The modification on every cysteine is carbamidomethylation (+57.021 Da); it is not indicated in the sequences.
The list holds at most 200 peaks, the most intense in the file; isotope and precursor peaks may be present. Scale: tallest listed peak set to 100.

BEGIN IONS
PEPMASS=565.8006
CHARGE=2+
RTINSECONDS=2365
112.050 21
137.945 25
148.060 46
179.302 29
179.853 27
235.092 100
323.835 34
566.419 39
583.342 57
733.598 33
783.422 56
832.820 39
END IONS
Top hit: IAEGLVEALSE
Confidence: 90%
Modifications: none
Chemical formula: C49H83N11O19
Monoisotopic mass: 1129.5867 Da
Matched intensity: 51%
Bond coverage: 4 of 10
Protein's organism: Ferrimicrobium acidiphilum
Measured neutral mass: 1129.587 Da
Order not shown by the fragments: I1-V6, E7-A8
Fragment ions:
mz,ion
148.06,y1
235.09,y2
583.34,b6
783.42,b8

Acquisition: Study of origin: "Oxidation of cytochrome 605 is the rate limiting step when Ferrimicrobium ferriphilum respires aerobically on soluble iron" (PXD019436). The biological material was derived from Ferrimicrobium acidiphilum DSM 19497. The sample: strain: DSM 19497; material: cells. Protein cleavage by trypsin. Recorded with HCD fragmentation (instrument: Orbitrap Fusion).